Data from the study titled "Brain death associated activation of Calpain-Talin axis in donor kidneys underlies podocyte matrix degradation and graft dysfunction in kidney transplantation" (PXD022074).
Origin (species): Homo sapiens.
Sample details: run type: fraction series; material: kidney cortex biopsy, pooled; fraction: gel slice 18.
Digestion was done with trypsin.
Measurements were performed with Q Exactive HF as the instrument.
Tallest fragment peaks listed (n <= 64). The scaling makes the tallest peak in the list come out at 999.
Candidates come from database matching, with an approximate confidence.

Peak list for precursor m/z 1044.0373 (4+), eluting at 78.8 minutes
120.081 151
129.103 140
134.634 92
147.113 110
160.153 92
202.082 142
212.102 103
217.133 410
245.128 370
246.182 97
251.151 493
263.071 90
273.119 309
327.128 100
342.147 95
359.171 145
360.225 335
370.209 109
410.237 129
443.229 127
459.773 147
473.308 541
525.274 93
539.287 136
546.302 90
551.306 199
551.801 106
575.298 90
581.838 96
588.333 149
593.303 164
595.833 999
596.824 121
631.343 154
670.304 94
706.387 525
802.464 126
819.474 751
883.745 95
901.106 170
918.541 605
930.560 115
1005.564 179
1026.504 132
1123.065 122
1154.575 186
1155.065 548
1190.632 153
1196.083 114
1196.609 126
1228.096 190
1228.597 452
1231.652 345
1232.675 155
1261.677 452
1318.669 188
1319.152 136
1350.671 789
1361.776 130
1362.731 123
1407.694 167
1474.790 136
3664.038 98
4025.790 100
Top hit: LHGGIDILVSNAAVNPFFGSLM(ox)DVTEEVWDKTLDINVK
Posterior probability: 50%
Close rivals: LHGGIDILVSNAAVNPFFGSIM(ox)DVTEEVWDKTLDINVK 50%
Mass alone cannot separate the I and L versions.
Fragment ions under the best match:
595.833 → b12^2
819.474 → b8
918.541 → b9
473.308 → y4
706.387 → b7
251.151 → b2
1228.597 → y21^2 iso1
1261.677 → b13
217.133 → internal-PF-28
245.128 → internal-PF
1231.652 → y10
360.225 → y3
273.119 → internal-SNA
551.306 → b11-18^2
1228.096 → y21^2
1154.575 → y20^2
1005.564 → b10
593.303 → b6
631.343 → b13^2
1190.632 → b12
120.081 → immonium F
588.333 → y5
459.773 → b9^2
359.171 → internal-NPF
202.082 → internal-SN
129.103 → y1-18
1474.790 → b15
410.237 → b8^2
802.464 → y7
930.560 → y8
147.113 → y1
551.801 → b11-17^2
212.102 → internal-NP
246.182 → y2
263.071 → internal-M(ox)D
575.298 → b6-18